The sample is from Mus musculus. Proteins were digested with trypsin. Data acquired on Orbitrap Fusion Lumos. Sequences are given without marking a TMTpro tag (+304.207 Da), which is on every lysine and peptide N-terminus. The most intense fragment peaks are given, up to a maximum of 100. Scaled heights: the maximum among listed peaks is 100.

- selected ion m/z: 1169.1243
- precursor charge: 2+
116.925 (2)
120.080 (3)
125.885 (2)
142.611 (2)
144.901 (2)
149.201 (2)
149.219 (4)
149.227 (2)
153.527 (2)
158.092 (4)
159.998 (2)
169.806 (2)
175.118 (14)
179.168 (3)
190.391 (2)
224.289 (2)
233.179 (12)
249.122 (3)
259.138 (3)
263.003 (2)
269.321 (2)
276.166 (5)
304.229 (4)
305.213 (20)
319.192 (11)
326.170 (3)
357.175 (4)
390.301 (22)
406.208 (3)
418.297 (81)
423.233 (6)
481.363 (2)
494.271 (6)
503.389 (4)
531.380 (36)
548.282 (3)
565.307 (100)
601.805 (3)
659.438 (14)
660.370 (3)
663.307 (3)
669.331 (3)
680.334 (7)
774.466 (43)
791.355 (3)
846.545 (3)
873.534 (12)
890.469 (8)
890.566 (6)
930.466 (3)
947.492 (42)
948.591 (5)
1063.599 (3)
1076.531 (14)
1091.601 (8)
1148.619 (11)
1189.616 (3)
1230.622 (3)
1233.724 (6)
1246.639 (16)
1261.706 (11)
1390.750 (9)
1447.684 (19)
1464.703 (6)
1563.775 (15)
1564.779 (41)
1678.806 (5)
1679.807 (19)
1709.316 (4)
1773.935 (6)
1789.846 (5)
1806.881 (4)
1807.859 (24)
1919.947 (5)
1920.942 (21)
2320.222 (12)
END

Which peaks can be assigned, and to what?
175.118 [y1 +R], 276.166 [y2 +T], 423.233 [y3 +F], 494.271 [y4 +A], 565.307 [y5 +A], 680.334 [y6 +D], 890.469 [y8 +PI], 947.492 [y9 +G], 1076.531 [y10 +E], 1189.616 [y11 +I], 1246.639 [y12 +G], 1464.703 [y13 +W[+31.9898]], 1563.775 [y14 +V], 1678.806 [y15 +D], 1919.947 [y17 +IQ], 418.297 [b1 +L], 531.380 [b2 +I], 659.438 [b3 +Q], 774.466 [b4 +D], 873.534 [b5 +V], 1091.601 [b6 +W[+31.9898]], 1148.619 [b7 +G], 1261.706 [b8 +I], 1390.750 [b9 +E], 158.092 [y1-NH3], 259.138 [y2-NH3], 406.208 [y3-NH3], 548.282 [y5-NH3], 663.307 [y6-NH3], 930.466 [y9-NH3], 1447.684 [y13-NH3], 1789.846 [y16-NH3], 390.301 [a1], 503.389 [a2], 249.122 [int FT], 326.170 [int PID], 357.175 [int IQD], 120.080 [immonium F], 305.213 [whole tag]

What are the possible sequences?
LIQDVW[+31.9898]GIEGPIDAAFTR
Confidence: 90%

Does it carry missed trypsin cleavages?
No missed cleavages.

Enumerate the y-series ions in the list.
y1, y2, y3, y4, y5, y6, y8, y9, y10, y11, y12, y13, y14, y15 and y17.

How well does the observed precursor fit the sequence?
The calculated value is m/z 1169.1241, and the resulting error is +0.1 ppm.